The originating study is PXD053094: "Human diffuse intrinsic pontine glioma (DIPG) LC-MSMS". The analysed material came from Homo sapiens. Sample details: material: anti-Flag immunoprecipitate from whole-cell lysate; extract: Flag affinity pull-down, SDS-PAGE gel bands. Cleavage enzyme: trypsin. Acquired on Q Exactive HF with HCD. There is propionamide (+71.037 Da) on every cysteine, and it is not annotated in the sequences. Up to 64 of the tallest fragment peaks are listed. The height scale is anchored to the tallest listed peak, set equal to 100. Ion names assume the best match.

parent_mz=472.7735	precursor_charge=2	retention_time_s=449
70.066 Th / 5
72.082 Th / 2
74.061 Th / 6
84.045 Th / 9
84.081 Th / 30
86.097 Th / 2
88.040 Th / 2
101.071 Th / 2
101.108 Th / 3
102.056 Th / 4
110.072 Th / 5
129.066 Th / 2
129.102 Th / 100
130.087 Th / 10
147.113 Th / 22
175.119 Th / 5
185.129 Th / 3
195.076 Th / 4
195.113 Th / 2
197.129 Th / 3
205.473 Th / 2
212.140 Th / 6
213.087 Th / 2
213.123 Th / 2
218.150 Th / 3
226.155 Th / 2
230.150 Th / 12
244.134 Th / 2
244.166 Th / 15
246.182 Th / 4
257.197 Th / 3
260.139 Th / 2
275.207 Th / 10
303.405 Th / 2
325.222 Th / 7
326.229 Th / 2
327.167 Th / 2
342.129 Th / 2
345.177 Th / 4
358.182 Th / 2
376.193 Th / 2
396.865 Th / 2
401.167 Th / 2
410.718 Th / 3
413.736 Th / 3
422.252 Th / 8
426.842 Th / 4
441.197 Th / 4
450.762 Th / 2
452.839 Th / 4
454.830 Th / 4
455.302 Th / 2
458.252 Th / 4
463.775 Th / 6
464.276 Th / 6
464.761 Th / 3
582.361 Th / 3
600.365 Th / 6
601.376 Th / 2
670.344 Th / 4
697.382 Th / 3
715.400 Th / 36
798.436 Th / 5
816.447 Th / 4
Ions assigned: y1 at 147.11; y2 at 275.21; y5 at 600.37; y6 at 715.40; y7^2 at 422.25; b2 at 230.15; b3 at 345.18; b6 at 670.34; b7 at 798.44; y1-18 at 129.10; y1-17 at 130.09; y2-18 at 257.20; y5-18 at 582.36; y6-18 at 697.38; y7-17^2 at 413.74; b2-18 at 212.14; b2-17 at 213.12; b3-18 at 327.17; a1 at 74.06; precursor-18^2 at 463.78; internal PVK at 325.22; internal DEP at 342.13; internal DEPV at 441.20; Imm-P at 70.07; Imm-V at 72.08; Imm-E-18 at 84.05; Imm-K-17 at 84.08; Imm-D at 88.04; Imm-K at 101.11; Imm-E at 102.06; precursor-18^2 13C at 464.28
Top candidate: TKDEPVKK
Estimated confidence: 95%
PTMs: none; Precursor error: -1.5 ppm; Share of listed intensity explained: 75%; Backbone bonds with an ion: 5 of 7; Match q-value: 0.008; Protein: Ribosome quality control complex subunit NEMF (NEMF, O60524); Organism: Homo sapiens; Residues whose order the peaks leave open: E4-V6